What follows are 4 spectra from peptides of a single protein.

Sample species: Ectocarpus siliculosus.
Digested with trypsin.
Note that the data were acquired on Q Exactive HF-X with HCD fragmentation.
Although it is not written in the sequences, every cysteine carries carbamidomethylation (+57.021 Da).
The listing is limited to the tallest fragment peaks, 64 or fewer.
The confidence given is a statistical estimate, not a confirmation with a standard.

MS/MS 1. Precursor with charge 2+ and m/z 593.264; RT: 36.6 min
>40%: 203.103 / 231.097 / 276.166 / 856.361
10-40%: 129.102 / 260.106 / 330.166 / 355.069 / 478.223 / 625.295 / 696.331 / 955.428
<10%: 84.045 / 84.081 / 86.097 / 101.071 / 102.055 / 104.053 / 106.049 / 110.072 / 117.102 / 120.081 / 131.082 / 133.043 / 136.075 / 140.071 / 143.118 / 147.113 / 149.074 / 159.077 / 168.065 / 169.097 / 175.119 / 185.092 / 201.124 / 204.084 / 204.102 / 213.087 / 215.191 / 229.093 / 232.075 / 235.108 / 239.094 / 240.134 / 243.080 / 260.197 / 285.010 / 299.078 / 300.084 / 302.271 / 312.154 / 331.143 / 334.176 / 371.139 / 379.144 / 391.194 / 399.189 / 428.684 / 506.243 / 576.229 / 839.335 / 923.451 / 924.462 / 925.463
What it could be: {"TEVCAFSDTR": "very high, 99%"}
Labelled peaks: 84.045 = immonium E-H2O | 102.055 = immonium E | 120.081 = immonium F | 133.043 = immonium C(cam) | 175.119 = y1 | 203.103 = a2 | 213.087 = b2-H2O | 231.097 = b2 | 232.075 = internal-CA | 235.108 = internal-FS | 260.106 = internal-VC | 276.166 = y2 | 312.154 = b3-H2O | 330.166 = b3 | 331.143 = internal-VCA | 379.144 = internal-CAF | 391.194 = y3 | 428.684 = y7^2 | 478.223 = y4 | 625.295 = y5 | 696.331 = y6 | 839.335 = y7-NH3 | 856.361 = y7 | 955.428 = y8

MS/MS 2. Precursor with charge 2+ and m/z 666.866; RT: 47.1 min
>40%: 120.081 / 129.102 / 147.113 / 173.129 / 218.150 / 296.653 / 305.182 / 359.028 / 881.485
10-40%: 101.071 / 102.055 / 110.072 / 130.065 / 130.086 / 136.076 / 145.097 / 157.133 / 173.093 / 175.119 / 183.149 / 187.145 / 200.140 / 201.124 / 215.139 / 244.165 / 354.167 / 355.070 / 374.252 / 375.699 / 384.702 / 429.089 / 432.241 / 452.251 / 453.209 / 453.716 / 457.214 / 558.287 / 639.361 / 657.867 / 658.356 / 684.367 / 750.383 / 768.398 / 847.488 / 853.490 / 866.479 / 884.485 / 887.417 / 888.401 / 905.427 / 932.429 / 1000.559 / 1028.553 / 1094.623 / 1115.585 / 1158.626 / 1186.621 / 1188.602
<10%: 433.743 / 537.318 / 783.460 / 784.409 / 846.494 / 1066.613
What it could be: {"RDGQPITLFSAK": "very high, 99%"}
Labelled peaks: 101.071 = immonium Q | 120.081 = immonium F | 129.102 = y1-H2O | 130.086 = y1-NH3 | 147.113 = y1 | 187.145 = internal-IT-CO | 200.140 = y2-H2O | 201.124 = y2-NH3 | 215.139 = internal-IT | 218.150 = y2 | 305.182 = y3 | 375.699 = b7-H2O^2 | 384.702 = b7^2 | 432.241 = b8-H2O^2 | 452.251 = y4 | 457.214 = b4 | 657.867 = p-H2O^2 | 658.356 = p-NH3^2 | 750.383 = b7-H2O | 768.398 = b7 | 853.490 = a8 | 881.485 = b8 | 1000.559 = a9 | 1028.553 = b9 | 1115.585 = b10 | 1158.626 = y11-H2O | 1186.621 = b11
Apparently also in the isolation window: IGRIEDVTPIPTDCTRR, 3+, precursor 667.02. Ions: 175.119 = y1 | 684.367 = b6 | 884.485 = b8 | 905.427 = y7 | 1094.623 = b10

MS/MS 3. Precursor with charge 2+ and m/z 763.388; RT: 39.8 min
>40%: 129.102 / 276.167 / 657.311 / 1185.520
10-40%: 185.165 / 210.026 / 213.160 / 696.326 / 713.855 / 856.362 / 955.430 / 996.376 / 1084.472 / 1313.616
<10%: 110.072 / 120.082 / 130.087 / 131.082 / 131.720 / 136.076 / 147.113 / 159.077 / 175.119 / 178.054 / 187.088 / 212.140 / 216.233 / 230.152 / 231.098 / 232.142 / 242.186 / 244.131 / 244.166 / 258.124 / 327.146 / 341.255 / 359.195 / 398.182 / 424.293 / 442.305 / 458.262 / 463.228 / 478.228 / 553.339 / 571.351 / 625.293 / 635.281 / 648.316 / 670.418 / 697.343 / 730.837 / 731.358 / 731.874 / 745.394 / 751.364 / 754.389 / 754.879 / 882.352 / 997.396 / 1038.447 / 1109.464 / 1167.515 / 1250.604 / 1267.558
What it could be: {"VIKTEVCAFSDTR": "very high, 99%"}
Labelled peaks: 120.082 = immonium F | 175.119 = y1 | 185.165 = a2 | 212.140 = internal-KT-H2O | 213.160 = b2 | 230.152 = internal-KT | 231.098 = internal-TE | 242.186 = internal-IK | 276.167 = y2 | 341.255 = b3 | 359.195 = internal-KTE | 424.293 = b4-H2O | 442.305 = b4 | 458.262 = internal-KTEV | 478.228 = y4 | 553.339 = b5-H2O | 571.351 = b5 | 625.293 = y5 | 657.311 = y11^2 | 670.418 = b6 | 696.326 = y6 | 713.855 = y12^2 | 754.389 = p-H2O^2 | 754.879 = p-NH3^2 | 856.362 = y7 | 955.430 = y8 | 1084.472 = y9 | 1167.515 = y10-H2O | 1185.520 = y10 | 1250.604 = b11 | 1313.616 = y11

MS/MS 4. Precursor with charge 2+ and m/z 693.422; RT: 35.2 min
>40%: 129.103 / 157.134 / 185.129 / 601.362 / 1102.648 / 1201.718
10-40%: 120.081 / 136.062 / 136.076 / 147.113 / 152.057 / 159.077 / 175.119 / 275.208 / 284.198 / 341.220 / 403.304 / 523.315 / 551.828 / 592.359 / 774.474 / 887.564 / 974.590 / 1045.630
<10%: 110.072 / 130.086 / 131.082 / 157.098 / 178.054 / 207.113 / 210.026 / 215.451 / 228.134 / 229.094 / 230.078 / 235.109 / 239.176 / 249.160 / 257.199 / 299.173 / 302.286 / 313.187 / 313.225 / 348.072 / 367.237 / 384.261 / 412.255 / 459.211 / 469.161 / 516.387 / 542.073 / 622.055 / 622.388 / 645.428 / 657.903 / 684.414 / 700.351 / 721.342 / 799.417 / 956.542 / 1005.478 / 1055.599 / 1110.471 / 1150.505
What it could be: {"AIVGASLEEIKKK": "very high, 99%"}
Labelled peaks: 129.103 = y1-H2O | 130.086 = y1-NH3 | 131.082 = internal-AS-CO | 147.113 = y1 | 157.098 = internal-VG | 157.134 = a2 | 159.077 = internal-AS | 185.129 = b2 | 228.134 = internal-VGA | 257.199 = y2-H2O | 275.208 = y2 | 284.198 = b3 | 313.225 = a4 | 341.220 = b4 | 384.261 = a5 | 403.304 = y3 | 412.255 = b5 | 459.211 = internal-SLEE | 516.387 = y4 | 523.315 = y9^2 | 551.828 = y10^2 | 592.359 = y11-H2O^2 | 601.362 = y11^2 | 645.428 = y5 | 657.903 = y12^2 | 684.414 = p-H2O^2 | 774.474 = y6 | 887.564 = y7 | 974.590 = y8 | 1045.630 = y9 | 1102.648 = y10 | 1201.718 = y11

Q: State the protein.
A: Large ribosomal subunit protein eL24-related N-terminal domain-containing protein (Esi_0136_0063, D7FJT2).

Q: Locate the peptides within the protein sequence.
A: VIKTEVCAFSDTR (2-14), TEVCAFSDTR (5-14), RDGQPITLFSAK (26-37), AIVGASLEEIKKK (83-95).

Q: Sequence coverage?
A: Out of 153 residues, 38; that is 25%.